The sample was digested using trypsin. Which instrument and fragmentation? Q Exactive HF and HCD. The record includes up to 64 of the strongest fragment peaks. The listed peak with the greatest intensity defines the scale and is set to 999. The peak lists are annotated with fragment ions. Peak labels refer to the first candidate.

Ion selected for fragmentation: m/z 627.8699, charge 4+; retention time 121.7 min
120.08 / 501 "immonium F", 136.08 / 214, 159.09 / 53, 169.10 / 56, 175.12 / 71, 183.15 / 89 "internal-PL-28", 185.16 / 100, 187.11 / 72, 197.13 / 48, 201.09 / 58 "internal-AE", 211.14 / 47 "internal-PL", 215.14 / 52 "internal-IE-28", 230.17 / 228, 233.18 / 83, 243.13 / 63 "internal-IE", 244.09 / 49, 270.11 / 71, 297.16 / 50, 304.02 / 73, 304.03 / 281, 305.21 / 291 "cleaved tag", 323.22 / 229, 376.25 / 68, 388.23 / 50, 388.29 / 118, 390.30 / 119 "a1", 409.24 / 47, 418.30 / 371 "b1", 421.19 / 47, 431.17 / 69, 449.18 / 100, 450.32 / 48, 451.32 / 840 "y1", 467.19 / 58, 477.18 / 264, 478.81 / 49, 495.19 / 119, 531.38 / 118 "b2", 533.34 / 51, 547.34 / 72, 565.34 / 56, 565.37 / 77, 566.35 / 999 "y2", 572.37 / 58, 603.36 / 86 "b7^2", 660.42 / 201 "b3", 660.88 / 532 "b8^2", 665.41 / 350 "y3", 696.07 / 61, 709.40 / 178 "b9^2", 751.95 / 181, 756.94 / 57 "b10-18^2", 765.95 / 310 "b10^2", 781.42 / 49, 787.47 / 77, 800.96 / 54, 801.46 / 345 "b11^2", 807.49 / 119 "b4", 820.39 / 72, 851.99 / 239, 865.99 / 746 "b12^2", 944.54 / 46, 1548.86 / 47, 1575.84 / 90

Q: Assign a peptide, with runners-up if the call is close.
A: (+304.21)-LIEFLERDPLAELVDK(+304.21) (0.99)

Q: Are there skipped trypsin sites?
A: Missed after R7; count 1.

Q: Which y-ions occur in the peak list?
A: y1, y2 and y3.

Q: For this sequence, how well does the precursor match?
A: The mass error is +0.3 ppm, as the calculated m/z is 627.8697.

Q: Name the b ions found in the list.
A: b1, b2, b3, b4, b7, b8, b9, b10, b11 and b12.